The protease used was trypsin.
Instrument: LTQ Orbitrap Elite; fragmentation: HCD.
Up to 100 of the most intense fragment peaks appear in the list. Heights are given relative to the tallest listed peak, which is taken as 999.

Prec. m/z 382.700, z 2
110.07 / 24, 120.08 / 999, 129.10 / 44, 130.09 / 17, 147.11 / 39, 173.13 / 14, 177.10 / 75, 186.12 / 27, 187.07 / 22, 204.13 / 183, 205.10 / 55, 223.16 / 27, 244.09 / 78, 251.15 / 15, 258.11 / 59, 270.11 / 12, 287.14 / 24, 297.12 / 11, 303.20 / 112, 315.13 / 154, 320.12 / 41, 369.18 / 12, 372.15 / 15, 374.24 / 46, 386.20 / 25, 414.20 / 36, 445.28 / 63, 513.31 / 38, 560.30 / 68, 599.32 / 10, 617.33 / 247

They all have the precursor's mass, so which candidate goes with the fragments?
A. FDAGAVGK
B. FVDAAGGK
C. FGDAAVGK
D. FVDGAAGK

Selected: C, FGDAAVGK. Ion matches (b and y): 5 for A, 3 for B, 9 for C and 3 for D.

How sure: 99%
Annotation: 120.08 -> F immonium, 129.10 -> y1-H2O, 130.09 -> y1-NH3, 147.11 -> y1, 177.10 -> a2, 186.12 -> y2-H2O, 187.07 -> int. DA, 204.13 -> y2, 205.10 -> b2, 244.09 -> int. GDA, 258.11 -> int. DAA, 303.20 -> y3, 315.13 -> int. GDAA, 320.12 -> b3, 374.24 -> y4, 445.28 -> y5, 560.30 -> y6, 599.32 -> y7-H2O, 617.33 -> y7